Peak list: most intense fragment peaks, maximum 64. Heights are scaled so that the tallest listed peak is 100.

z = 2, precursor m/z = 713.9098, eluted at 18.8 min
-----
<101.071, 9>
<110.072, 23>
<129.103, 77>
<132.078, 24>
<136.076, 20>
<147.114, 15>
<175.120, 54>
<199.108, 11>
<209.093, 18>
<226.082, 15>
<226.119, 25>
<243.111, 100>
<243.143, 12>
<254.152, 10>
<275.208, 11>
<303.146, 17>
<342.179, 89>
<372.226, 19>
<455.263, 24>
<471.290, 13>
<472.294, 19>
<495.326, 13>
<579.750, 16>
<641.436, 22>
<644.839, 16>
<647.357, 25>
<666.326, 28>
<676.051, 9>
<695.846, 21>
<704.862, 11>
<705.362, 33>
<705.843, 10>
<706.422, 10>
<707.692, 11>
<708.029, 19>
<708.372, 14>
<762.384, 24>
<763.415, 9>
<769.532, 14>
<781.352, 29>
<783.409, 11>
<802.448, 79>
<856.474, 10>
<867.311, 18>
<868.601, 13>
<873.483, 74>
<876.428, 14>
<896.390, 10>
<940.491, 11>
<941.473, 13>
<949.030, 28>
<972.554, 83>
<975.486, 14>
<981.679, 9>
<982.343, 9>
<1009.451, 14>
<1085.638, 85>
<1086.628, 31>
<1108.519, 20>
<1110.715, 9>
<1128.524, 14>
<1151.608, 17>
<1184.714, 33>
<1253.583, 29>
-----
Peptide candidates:
1. NQVIVAPTTAAVSR | good
Mods: none
Matched intensity: 41%
Backbone bonds with an ion: 6 of 13
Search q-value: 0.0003
Protein match: diguanylate cyclase (C3Y92_18660, A0A4P6HPD5)
Position in protein: 557-570
Neutral mass: 1425.805 Da
Residues whose order the peaks leave open: N1-Q2, P7-S13
Peak assignments: 175.12 [y1], 802.45 [y8], 873.48 [y9], 972.55 [y10], 1085.64 [y11], 1184.71 [y12], 243.11 [b2], 342.18 [b3], 455.26 [b4], 226.08 [b2-NH3], 199.11 [internal PT], 101.07 [immonium Q]
Another precursor seems to contribute: YRVLDDNVYDR [z=2] - 647.36 [b5], 666.33 [y5], 762.38 [b6], 781.35 [y6], 876.43 [b7], 1253.58 [b10]

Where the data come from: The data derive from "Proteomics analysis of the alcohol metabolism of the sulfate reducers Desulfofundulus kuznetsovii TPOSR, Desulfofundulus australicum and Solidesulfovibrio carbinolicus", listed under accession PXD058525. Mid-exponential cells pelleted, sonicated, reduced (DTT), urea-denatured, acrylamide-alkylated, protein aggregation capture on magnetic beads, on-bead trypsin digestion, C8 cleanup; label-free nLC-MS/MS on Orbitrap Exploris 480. Conditions of this sample: material: cells; genotype: wild type; treatment: electron donor: ethanol; dose: 20 mM; medium: sulfate basal medium with cobalt and vitamin B12; time: mid-exponential phase. The peptides result from digestion with trypsin. Fragmentation was carried out by HCD, with Orbitrap Exploris 480 as the instrument.